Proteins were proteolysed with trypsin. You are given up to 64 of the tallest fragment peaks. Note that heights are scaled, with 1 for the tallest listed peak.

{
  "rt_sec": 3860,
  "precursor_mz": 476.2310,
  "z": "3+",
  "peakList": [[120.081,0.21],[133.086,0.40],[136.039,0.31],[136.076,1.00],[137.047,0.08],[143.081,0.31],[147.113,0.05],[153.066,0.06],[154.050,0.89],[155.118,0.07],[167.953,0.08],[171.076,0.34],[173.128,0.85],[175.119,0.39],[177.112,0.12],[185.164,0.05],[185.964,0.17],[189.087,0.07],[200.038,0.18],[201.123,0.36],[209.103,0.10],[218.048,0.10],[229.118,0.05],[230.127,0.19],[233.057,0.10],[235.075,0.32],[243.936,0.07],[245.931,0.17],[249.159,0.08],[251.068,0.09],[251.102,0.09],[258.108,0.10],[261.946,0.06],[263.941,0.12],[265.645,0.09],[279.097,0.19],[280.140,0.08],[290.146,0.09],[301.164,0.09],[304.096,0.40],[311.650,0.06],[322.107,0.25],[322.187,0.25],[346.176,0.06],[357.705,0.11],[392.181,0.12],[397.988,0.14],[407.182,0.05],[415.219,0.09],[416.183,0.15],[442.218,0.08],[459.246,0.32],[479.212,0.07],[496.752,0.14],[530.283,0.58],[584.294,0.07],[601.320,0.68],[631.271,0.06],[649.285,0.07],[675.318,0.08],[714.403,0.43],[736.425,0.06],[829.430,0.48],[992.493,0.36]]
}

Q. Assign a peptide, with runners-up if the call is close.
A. SM(+15.99)SLYDLAAHFR - 99%

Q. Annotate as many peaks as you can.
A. 175.119 y1 +R | 322.187 y2 +F | 459.246 y3 +H | 230.127 y3(2+) | 530.283 y4 +A | 265.645 y4(2+) | 601.320 y5 +A | 301.164 y5(2+) | 714.403 y6 +L | 357.705 y6(2+) | 829.430 y7 +D | 415.219 y7(2+) | 992.493 y8 +Y | 496.752 y8(2+) | 235.075 b2 +SM(+15.99) | 322.107 b3 +S | 442.218 y3-NH3 | 584.294 y5-NH3 | 171.076 b2-CH4SO | 258.108 b3-CH4SO | 304.096 b3-H2O | 649.285 b6-CH4SO | 143.081 int AA | 173.128 int SL-CO | 201.123 int SL | 209.103 int AH | 229.118 int DL | 251.102 int YD-CO | 279.097 int YD | 280.140 int AAH | 392.181 int LYD | 479.212 int SLYD | 120.081 F immonium | 136.076 Y immonium